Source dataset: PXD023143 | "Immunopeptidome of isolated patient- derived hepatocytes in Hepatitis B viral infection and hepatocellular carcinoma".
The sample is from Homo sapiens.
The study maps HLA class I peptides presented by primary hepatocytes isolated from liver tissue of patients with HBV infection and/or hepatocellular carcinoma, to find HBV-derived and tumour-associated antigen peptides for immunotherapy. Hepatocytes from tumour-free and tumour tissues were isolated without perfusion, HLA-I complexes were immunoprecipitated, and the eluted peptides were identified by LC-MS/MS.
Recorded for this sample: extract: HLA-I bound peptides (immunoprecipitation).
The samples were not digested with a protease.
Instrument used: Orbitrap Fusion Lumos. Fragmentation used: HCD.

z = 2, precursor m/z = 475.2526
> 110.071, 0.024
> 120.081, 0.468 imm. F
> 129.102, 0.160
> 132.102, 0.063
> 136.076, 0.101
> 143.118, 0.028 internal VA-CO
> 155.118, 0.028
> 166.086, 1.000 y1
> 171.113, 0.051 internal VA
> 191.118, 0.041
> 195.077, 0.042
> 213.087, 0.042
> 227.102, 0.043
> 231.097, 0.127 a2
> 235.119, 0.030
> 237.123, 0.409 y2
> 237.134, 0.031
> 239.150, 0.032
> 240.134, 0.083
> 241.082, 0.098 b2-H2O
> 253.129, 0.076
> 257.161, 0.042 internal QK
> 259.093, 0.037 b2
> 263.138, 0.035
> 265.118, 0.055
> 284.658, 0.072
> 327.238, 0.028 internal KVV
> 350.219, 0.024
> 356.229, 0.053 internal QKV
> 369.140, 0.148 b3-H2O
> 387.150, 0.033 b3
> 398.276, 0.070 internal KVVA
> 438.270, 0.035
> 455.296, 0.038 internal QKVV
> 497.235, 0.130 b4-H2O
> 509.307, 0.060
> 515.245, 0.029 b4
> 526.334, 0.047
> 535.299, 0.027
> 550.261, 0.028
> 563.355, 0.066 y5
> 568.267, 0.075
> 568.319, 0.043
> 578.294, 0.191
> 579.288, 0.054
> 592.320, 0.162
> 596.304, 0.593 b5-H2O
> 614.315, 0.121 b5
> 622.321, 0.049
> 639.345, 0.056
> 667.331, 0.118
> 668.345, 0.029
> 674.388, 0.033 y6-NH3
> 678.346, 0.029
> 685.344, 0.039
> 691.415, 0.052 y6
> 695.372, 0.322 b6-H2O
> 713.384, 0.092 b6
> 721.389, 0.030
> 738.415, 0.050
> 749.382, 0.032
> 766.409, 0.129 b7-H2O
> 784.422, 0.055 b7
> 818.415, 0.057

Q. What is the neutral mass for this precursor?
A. 948.491 Da, where the mass equals 2 times (m/z − 1.00728).

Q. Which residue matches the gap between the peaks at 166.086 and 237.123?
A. Gap 71.037: alanine (A), residue mass 71.037.

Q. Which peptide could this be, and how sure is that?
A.
#1 EEQKVVAF: 99%

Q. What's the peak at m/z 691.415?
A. Ion y6 is the peak at m/z 691.415: the last 6 residues (QKVVAF), charge 1+.